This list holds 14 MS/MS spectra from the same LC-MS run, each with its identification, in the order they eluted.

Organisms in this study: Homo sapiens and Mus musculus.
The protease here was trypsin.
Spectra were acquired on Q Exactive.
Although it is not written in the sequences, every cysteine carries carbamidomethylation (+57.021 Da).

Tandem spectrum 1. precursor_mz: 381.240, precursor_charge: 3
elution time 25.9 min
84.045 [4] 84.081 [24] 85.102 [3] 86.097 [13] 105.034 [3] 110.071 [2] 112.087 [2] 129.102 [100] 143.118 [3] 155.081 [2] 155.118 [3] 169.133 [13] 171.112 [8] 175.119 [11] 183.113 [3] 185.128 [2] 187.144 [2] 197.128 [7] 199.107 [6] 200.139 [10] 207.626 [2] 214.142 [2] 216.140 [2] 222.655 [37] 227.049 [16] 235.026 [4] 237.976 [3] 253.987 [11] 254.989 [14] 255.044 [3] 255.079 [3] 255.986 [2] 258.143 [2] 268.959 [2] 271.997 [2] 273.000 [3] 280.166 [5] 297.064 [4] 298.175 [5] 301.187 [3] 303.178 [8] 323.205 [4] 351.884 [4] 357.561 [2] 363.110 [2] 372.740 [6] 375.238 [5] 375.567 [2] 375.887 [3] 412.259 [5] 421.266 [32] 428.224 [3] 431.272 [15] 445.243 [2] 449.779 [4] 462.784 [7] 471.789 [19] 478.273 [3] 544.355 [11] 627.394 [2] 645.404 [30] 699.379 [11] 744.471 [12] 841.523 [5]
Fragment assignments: 175.12 y1 +R, 303.18 y2 +Q, 431.27 y3 +K, 216.14 y3++, 544.36 y4 +L, 645.40 y5 +T, 323.21 y5++, 744.47 y6 +V, 372.74 y6++, 841.52 y7 +P, 421.27 y7++, 471.79 y8++ +T, 357.56 y9+++ +K, 200.14 b2 +AK, 301.19 b3 +T, 207.63 y3-NH3++, 627.39 y5-H2O, 412.26 y7-H2O++, 462.78 y8-H2O++, 183.11 b2-NH3, 375.24 prec-H2O+++, 375.57 prec-NH3+++, 280.17 TPV-H2O internal, 298.18 TPV internal, 84.05 imm Q-NH3, 84.08 imm K-NH3, 86.10 imm L/I, 112.09 imm R-NH3
Shortlist:
1) AKTPVTLKQR, probability 99%
Modified residues: none; Order not fixed by the main ion series: none

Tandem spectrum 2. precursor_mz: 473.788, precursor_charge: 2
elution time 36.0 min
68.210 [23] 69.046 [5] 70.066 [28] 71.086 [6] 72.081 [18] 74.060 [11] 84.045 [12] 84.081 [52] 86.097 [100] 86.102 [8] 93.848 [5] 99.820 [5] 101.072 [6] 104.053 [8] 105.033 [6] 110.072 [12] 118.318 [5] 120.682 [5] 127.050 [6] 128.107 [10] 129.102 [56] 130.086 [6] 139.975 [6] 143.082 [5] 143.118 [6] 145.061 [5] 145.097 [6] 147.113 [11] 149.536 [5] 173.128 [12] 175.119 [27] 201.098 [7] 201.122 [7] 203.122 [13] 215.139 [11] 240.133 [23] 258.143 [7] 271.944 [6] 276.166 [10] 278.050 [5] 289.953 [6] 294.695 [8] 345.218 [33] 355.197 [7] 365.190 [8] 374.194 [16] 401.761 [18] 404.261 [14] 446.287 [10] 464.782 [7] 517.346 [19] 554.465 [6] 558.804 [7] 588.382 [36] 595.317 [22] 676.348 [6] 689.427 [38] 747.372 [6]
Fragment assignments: 175.12 y1 +R, 276.17 y2 +T, 404.26 y3 +K, 517.35 y4 +I, 588.38 y5 +A, 294.70 y5++, 689.43 y6 +T, 345.22 y6++, 401.76 y7++ +L, 145.06 b2 +GS, 258.14 b3 +L, 127.05 b2-H2O, 240.13 b3-H2O, 464.78 prec-H2O++, 173.13 SL-CO internal, 201.12 SL internal, 215.14 LT internal, 74.06 imm T, 84.08 imm K-NH3, 86.10 imm L/I
Shortlist:
1) GSLTAIKTR, probability 99%
Modified residues: none; Order not fixed by the main ion series: G1-S2

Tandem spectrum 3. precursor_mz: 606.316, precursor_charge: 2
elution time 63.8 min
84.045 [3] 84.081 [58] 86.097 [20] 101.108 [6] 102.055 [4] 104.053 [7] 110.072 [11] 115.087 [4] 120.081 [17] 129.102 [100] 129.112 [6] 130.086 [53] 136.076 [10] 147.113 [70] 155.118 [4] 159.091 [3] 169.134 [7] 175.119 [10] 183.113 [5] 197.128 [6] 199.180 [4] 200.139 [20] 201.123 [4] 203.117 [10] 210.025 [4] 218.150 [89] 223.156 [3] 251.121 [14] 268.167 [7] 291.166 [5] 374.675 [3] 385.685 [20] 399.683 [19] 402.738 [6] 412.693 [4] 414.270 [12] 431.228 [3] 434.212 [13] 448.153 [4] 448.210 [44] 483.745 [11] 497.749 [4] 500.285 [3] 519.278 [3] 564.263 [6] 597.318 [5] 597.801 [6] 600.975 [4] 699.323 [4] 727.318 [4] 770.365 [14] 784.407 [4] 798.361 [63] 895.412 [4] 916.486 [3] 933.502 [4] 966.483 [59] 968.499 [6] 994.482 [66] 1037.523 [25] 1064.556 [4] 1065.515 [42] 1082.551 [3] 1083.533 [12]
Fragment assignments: 147.11 y1 +K, 218.15 y2 +A, 414.27 y4 +PV, 402.74 y7++ +RYA, 933.50 y8 +E, 1064.56 y9 +M, 564.26 b4, 727.32 b5 +Y, 798.36 b6 +A, 399.68 b6++, 895.41 b7 +P, 448.21 b7++, 994.48 b8 +V, 497.75 b8++, 1065.52 b9 +A, 129.10 y1-H2O, 130.09 y1-NH3, 200.14 y2-H2O, 201.12 y2-NH3, 916.49 y8-NH3, 251.12 a2, 699.32 a5, 770.37 a6, 966.48 a8, 1037.52 a9, 597.80 prec-NH3++, 169.13 PV-CO internal, 197.13 PV internal, 268.17 APV internal, 431.23 YAPV internal, 84.05 imm E-H2O, 84.08 imm K-NH3, 101.11 imm K, 102.06 imm E, 104.05 imm M, 120.08 imm F, 129.11 imm R, 136.08 imm Y
Shortlist:
1) FMERYAPVAK, probability 99%
Modified residues: none; Order not fixed by the main ion series: none

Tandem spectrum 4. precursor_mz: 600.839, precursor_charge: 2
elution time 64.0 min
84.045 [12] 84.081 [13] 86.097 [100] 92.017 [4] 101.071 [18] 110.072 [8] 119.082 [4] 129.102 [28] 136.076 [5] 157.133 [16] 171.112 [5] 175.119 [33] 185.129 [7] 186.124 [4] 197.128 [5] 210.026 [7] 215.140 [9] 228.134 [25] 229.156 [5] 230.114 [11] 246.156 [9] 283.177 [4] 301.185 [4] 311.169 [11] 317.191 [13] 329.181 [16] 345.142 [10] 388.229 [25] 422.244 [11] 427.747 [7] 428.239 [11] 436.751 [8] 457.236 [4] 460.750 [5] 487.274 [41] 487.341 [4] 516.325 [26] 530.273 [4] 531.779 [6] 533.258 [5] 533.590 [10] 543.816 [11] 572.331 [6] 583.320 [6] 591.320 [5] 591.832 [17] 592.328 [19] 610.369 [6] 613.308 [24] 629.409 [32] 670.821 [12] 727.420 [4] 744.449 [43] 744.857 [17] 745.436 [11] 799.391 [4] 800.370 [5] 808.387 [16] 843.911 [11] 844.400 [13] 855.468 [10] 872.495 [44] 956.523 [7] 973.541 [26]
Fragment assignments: 175.12 y1 +R, 246.16 y2 +A, 317.19 y3 +A, 388.23 y4 +A, 516.33 y5 +K, 629.41 y6 +L, 872.50 y8 +QD, 436.75 y8++, 973.54 y9 +T, 487.27 y9++, 543.82 y10++ +L, 572.33 y11++ +G, 228.13 b3 +GGL, 329.18 b4 +T, 457.24 b5 +Q, 855.47 y8-NH3, 427.75 y8-H2O++, 428.24 y8-NH3++, 956.52 y9-NH3, 311.17 b4-H2O, 301.19 a4, 591.83 prec-H2O++, 592.33 prec-NH3++, 171.11 GL internal, 197.13 LT-H2O internal, 215.14 LT internal, 230.11 TQ internal, 345.14 TQD internal, 84.05 imm Q-NH3, 84.08 imm K-NH3, 86.10 imm L/I, 101.07 imm Q
Shortlist:
1) GGLTQDLKAAAR, probability 99%
Modified residues: none; Source protein: Cytochrome c oxidase assembly factor 7 (COA7, Q96BR5); Location: 83-94; Order not fixed by the main ion series: none

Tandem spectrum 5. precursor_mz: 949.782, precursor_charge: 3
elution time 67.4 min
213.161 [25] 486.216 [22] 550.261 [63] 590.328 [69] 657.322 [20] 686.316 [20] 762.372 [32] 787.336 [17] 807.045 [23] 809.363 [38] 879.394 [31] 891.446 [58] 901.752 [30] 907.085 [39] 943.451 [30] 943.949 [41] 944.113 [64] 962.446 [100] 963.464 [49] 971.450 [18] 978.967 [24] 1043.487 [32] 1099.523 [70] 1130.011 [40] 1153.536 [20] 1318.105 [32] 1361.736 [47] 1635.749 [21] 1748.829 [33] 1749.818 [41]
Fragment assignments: 590.33 y5, 762.37 y7 +GD, 962.45 y9 +AE, 1099.52 y10 +H, 550.26 y10++, 657.32 y12++ +TI, 1318.11 y23++, 213.16 b2 +IV, 686.32 b12++, 1635.75 b14 +YT, 1748.83 b15 +I, 943.45 b16++ +H, 978.97 b17++ +A, 1043.49 b18++ +E, 809.36 b14-H2O++, 944.11 prec-NH3+++, 943.95 b16++ iso1, 1749.82 b15 iso1
Shortlist:
1) IVSENPQREACSYTIHAEGDERGTK, probability 90%
Modified residues: only the fixed ones; Source protein: Malonate--CoA ligase ACSF3, mitochondrial (ACSF3, Q4G176); Location: 389-413; Order not fixed by the main ion series: I1-V2, S3-S12, G19-D20, E21-K25

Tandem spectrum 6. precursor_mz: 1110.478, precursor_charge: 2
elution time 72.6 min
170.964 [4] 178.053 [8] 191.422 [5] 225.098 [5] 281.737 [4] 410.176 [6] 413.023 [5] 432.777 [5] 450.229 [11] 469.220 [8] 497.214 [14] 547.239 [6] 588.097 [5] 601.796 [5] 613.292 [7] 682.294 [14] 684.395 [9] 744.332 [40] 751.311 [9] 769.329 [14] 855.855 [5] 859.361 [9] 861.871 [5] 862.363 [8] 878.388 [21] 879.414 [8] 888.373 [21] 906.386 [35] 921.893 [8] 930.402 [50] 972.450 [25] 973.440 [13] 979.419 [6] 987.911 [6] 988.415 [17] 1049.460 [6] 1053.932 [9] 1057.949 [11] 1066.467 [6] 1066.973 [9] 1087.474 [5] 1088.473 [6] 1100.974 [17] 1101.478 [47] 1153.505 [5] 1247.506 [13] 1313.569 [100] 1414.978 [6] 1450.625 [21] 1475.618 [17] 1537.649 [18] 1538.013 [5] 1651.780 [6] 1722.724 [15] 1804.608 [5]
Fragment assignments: 450.23 y4, 613.29 y5 +Y, 744.33 y6 +M, 859.36 y7 +D, 972.45 y8 +I, 1087.47 y9 +D, 1313.57 y11 +PE, 1450.63 y12 +H, 1537.65 y13 +S, 1722.72 y15 +GQ, 861.87 y15++, 930.40 y16++ +H, 987.91 y17++ +D, 497.21 b4, 682.29 b6 +GQ, 769.33 b7 +S, 906.39 b8 +H, 1247.51 b11 +PED, 1475.62 b13 +ID, 921.89 y16-NH3++, 751.31 b7-H2O, 888.37 b8-H2O, 469.22 a4, 878.39 a8, 1100.97 prec-H2O++, 1101.48 prec-NH3++, 225.10 SH internal, 410.18 HGQS internal, 988.42 y17++ iso1, 1088.47 y9 iso1
Shortlist:
1) LMDHGQSHPEDIDMYSTRS selected as M+1, probability 90%
Modified residues: none; Order not fixed by the main ion series: L1-M2, G5-Q6, P9-E10, S16-S19

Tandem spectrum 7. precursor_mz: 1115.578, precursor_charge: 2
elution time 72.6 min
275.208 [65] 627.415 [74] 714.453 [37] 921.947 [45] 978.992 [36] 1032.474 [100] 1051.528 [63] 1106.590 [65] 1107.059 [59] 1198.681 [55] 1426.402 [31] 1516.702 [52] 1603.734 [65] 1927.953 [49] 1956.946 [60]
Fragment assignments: 275.21 y2 +KK, 627.42 y6, 714.45 y7 +S, 1198.68 y11, 1032.47 b9, 1516.70 b13, 1603.73 b14 +S, 921.95 b17++ +PAA, 1106.59 prec-H2O++, 1107.06 prec-NH3++
Shortlist:
1) TRELQSMADQEQVSPAAIKK, probability 90%
Modified residues: none; Source protein: Pyrroline-5-carboxylate reductase 1, mitochondrial (PYCR1, P32322); Location: 265-284; Order not fixed by the main ion series: T1-D9, Q10-V13, P15-A17

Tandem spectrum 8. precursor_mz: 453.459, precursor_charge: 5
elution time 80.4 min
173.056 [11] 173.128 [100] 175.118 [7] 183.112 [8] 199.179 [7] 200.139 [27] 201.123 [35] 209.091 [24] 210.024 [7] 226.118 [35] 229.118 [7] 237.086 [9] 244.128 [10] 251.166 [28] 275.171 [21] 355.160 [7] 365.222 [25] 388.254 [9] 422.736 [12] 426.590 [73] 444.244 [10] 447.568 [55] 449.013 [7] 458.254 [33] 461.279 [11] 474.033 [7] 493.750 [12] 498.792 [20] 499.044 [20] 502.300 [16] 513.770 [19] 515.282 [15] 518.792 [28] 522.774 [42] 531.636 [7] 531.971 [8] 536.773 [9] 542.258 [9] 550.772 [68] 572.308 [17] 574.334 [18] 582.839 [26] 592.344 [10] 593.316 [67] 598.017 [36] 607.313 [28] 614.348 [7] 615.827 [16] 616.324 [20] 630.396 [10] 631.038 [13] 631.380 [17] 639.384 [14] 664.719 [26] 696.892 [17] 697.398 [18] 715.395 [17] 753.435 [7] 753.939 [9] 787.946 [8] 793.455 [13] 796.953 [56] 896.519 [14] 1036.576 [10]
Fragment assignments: 175.12 y1 +R, 574.33 y16+++, 896.52 y17++ +A, 598.02 y17+++, 631.04 y18+++ +V, 664.72 y19+++ +T, 173.06 b2 +DG, 355.16 b4-H2O, 1036.58 b21-NH3++, 244.13 a3
Shortlist:
1) DGVTVAVISGEALGIKSKVYTR, probability 90%
Modified residues: none; Order not fixed by the main ion series: D1-G2, V7-T21

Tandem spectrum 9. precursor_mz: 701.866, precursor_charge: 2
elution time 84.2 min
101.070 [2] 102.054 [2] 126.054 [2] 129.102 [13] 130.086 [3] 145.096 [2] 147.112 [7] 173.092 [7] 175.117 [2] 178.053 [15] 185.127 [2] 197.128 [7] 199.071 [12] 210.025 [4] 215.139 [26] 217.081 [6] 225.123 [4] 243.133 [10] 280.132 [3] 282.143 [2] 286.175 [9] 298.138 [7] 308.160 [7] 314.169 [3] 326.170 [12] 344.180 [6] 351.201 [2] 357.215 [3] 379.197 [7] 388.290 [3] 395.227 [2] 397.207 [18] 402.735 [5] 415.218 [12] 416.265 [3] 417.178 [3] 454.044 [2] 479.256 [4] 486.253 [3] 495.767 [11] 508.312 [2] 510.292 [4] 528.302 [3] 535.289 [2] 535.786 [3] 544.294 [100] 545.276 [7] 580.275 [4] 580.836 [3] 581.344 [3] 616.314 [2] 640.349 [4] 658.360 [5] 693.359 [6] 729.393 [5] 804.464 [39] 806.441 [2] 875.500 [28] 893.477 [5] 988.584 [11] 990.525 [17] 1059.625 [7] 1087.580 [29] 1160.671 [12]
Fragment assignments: 147.11 y1 +K, 580.28 y5, 693.36 y6 +I, 806.44 y7 +I, 893.48 y8 +S, 990.53 y9 +P, 495.77 y9++, 1087.58 y10 +P, 544.29 y10++, 217.08 b2 +ES, 129.10 y1-H2O, 130.09 y1-NH3, 535.29 y10-H2O++, 199.07 b2-H2O, 298.14 b3-H2O, 102.05 a1, 282.14 PPS internal, 395.23 PPSI internal, 508.31 PPSII internal, 101.07 imm Q, 535.79 y10-H2O++ iso1
Shortlist:
1) ESVPPSIIMSSQK, probability 99%
Modified residues: none; Source protein: NADH dehydrogenase [ubiquinone] 1 alpha subcomplex subunit 7 (NDUFA7, O95182); Location: 62-74; Order not fixed by the main ion series: E1-S2, M9-Q12
Further peaks fit a co-eluting peptide: EITALAPSTMKIK (2+, m/z 701.90): 243.13 b2, 344.18 b3, 388.29 y3, 415.22 b4, 528.30 b5, 804.46 y7, 875.50 y8, 988.58 y9, 1059.63 y10, 1160.67 y11

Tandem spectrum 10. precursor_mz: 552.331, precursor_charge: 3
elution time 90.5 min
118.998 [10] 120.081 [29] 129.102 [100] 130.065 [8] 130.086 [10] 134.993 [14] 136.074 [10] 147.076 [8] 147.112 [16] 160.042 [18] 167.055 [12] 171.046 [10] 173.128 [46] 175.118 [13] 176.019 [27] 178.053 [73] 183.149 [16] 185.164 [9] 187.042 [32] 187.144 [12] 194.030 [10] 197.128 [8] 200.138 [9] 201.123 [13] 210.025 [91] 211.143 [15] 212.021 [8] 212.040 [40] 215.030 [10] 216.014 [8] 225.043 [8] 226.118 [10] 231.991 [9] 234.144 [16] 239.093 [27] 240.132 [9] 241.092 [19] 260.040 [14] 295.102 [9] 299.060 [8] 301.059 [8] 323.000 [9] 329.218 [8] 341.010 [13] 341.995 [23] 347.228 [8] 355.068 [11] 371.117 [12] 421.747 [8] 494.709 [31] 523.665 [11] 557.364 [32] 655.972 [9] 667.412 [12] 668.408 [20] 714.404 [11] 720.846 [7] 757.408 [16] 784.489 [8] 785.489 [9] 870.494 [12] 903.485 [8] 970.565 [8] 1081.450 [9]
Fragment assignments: 147.11 y1 +K, 234.14 y2 +S, 347.23 y3 +I, 557.36 y5 +PI, 784.49 y7 +VQ, 129.10 b2++ +KK, 757.41 b6, 870.49 b7 +I, 130.09 y1-NH3, 329.22 y3-H2O, 667.41 y6-H2O, 785.49 y7 iso1
Shortlist:
1) KKELEEIVQPIISK selected as M+1, probability 90%
Modified residues: none; Order not fixed by the main ion series: E3-E6, V8-Q9, P10-I11

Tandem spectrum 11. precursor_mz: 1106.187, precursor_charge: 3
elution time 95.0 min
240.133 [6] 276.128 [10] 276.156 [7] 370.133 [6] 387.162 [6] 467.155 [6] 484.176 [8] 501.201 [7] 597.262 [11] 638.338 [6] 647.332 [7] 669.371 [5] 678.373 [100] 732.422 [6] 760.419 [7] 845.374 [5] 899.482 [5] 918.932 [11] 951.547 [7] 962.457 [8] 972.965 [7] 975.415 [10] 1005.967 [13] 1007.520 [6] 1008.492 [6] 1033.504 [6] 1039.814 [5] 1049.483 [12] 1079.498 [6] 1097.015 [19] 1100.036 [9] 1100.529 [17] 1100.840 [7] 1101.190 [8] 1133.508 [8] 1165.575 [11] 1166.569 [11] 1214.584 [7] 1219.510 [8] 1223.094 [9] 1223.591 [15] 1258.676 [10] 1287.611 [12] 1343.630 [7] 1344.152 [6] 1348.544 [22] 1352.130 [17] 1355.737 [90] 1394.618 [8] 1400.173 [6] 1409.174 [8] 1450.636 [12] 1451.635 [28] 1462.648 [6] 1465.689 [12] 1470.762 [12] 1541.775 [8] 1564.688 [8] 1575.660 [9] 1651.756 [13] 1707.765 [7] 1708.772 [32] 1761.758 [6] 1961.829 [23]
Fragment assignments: 276.16 y2 +EK, 732.42 y6, 1258.68 y11, 1355.74 y12 +P, 678.37 y12++, 1470.76 y13 +D, 1541.78 y14 +A, 899.48 y16++ +QK, 1007.52 y18++ +SE, 1165.58 y21++ +MGQ, 1223.09 y22++ +D, 1287.61 y23++ +E, 1352.13 y24++ +E, 1465.69 y26++ +NL, 387.16 b4, 501.20 b5 +N, 1961.83 b18, 669.37 y12-H2O++, 1214.58 y22-NH3++, 1343.63 y24-NH3++, 1400.17 y25-NH3++, 370.13 b4-NH3, 484.18 b5-NH3, 597.26 b6-NH3, 1223.59 y22++ iso1
Shortlist:
1) NSGQNLEEDMGQSEQKADPPATEKTLLEEK, probability 90%
Modified residues: none; Source protein: GrpE protein homolog 1, mitochondrial (GRPEL1, Q9HAV7); Location: 35-64; Order not fixed by the main ion series: N1-Q4, M10-Q12, S13-E14, Q15-K16, P20-K24, T25-E28, E29-K30
Further peaks fit a co-eluting peptide: ISSSKGSLGGGFSSGGFSGGSFSR (2+, m/z 1105.53): 647.33 b7, 760.42 b8, 1450.64 y16, 1707.77 y19

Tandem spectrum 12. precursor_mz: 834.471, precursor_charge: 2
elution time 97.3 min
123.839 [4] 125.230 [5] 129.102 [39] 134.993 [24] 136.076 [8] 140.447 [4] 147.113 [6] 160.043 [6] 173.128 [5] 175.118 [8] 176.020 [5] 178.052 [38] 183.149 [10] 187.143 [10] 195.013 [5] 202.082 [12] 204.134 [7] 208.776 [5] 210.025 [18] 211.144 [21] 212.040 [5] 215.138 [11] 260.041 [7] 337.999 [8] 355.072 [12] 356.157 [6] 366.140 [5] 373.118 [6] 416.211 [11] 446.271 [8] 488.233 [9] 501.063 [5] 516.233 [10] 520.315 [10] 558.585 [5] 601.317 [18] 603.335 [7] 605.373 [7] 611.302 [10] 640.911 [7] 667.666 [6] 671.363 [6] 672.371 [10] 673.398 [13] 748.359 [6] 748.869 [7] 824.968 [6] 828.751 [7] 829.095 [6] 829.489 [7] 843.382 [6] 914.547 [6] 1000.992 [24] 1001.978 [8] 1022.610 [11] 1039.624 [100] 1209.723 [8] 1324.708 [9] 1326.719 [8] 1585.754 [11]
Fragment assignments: 147.11 y1 +K, 446.27 y4 +GKN, 673.40 y6 +NL, 829.49 y8 +GV, 1039.62 y10 +PL, 520.32 y10++, 1209.72 y12 +GL, 605.37 y12++, 215.14 b2 +LT, 516.23 b5 +EDG, 129.10 y1-H2O, 611.30 b6-H2O, 187.14 a2, 488.23 a5
Shortlist:
1) LTEDGLPLGVNLGKNK, probability 99%
Modified residues: none; Source protein: Dihydroorotate dehydrogenase (quinone), mitochondrial (DHODH, Q02127); Location: 170-185; Order not fixed by the main ion series: L1-T2, E3-D4, P7-L8, G9-V10, N11-L12, G13-N15

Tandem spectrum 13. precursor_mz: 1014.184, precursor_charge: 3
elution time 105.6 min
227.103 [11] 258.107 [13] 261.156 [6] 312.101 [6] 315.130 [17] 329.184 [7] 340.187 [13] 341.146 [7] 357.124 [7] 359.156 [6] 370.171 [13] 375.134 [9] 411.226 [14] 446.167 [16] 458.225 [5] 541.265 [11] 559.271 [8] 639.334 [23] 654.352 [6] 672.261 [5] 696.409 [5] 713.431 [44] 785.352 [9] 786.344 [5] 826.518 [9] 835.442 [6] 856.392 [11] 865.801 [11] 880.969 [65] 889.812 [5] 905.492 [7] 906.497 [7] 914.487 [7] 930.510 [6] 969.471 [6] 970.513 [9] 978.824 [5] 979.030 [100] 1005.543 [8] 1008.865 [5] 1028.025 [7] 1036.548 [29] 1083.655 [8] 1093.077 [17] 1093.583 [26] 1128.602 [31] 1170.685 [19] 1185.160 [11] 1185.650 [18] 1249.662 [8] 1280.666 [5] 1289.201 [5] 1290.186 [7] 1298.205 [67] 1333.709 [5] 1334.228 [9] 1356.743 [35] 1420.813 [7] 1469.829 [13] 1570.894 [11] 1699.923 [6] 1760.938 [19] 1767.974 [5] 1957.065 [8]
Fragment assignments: 905.49 y7, 1420.81 y12, 1760.94 y15 +PQD, 880.97 y15++, 930.51 y16++ +V, 1957.07 y17 +P, 979.03 y17++, 1036.55 y18++ +D, 1093.08 y19++ +L, 1128.60 y20++ +A, 1185.16 y21++ +L, 1249.66 y22++ +E, 1298.21 y23++ +P, 1333.71 y24++ +A, 375.13 b4, 446.17 b5 +A, 672.26 b7 +PE, 785.35 b8 +L, 856.39 b9 +A, 969.47 b10 +L, 970.51 y17-NH3++, 1028.03 y18-NH3++, 1289.20 y23-H2O++, 357.12 b4-H2O, 227.10 PE internal, 258.11 GEA internal, 315.13 QDA internal, 340.19 PEL internal, 341.15 PQD internal, 411.23 APEL internal, 639.33 PELALD internal, 906.50 y7 iso1, 1093.58 y19++ iso1
Shortlist:
1) MGGEAPELALDPVPQDASTKKLSECLKR, probability 90%
Modified residues: only the fixed ones; Source protein: Apoptosis regulator BAX (BAX, Q07812); Location: 38-65; Order not fixed by the main ion series: M1-E4, P14-D16, A17-K21, L22-R28

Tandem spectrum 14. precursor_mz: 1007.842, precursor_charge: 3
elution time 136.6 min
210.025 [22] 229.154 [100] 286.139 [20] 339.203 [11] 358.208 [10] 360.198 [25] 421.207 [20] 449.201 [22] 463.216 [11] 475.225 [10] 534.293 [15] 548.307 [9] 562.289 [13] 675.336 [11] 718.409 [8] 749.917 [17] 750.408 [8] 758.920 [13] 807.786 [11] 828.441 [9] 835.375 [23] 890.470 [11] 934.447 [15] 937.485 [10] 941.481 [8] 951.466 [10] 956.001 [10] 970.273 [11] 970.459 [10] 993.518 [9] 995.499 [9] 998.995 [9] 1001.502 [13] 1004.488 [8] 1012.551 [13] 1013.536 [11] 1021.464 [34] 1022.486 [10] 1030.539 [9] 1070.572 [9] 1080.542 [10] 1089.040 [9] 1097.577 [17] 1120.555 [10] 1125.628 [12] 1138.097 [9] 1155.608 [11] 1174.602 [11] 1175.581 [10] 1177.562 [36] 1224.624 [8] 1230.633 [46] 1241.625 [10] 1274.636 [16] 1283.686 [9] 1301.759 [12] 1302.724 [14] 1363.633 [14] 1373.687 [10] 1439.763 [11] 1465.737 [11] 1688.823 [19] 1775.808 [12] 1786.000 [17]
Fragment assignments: 360.20 y3 +GQR, 475.23 y4 +D, 675.34 y6 +TV, 835.38 y7 +C, 934.45 y8 +V, 1021.46 y9 +S, 1120.56 y10 +V, 1177.56 y11 +G, 1363.63 y12 +W, 1688.82 y15 +PDL, 1775.81 y16 +S, 1230.63 y22++, 286.14 b3 +VAD, 449.20 b4 +Y, 562.29 b5 +I, 1224.62 b22++, 421.21 a4, 534.29 a5, 339.20 IPQ internal, 463.22 ADYI internal
Shortlist:
1) VADYIPQLAKFSPDLWGVSVCTVDGQR, probability 99%
Modified residues: only the fixed ones; Order not fixed by the main ion series: V1-D3, P6-F11, P13-L15, G25-R27